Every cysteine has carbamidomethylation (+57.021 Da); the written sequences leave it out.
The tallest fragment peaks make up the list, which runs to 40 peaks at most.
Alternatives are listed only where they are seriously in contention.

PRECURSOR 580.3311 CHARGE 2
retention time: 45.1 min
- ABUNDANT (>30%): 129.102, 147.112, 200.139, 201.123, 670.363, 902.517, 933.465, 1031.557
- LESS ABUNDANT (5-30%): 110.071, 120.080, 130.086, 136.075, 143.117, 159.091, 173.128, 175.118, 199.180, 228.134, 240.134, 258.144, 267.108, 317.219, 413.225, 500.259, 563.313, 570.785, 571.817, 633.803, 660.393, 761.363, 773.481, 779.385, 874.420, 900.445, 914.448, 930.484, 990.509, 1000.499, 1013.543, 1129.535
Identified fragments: y1 147.11; y3 317.22; y6 660.39; y7 773.48; y8 902.52; y9 1031.56; b2 258.14; b9 1013.54; y1-H2O 129.10; y1-NH3 130.09; b2-H2O 240.13; b7-H2O 2+ 413.23; precursor-NH3 2+ 571.82
Assignment: KEELTLEGIK
Reliability: 0.99
PTMs: none; Formula: C51H90N12O18; Monoisotopic mass: 1158.6496 Da; Cleavages seen: 6 of 9; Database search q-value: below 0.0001; Measured neutral mass: 1158.648 Da
Probable co-eluting peptide: NIIMHEGSWGISHTR/3 at m/z 579.95, with y1 175.12; b2 228.13; y4 500.26; y6 670.36; y9 1000.50; y10 1129.54

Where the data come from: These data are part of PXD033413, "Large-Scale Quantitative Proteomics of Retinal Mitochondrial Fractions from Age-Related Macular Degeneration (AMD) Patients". Organism of origin: Homo sapiens. Enzyme used for proteolysis: trypsin. The instrument was Orbitrap Fusion Lumos.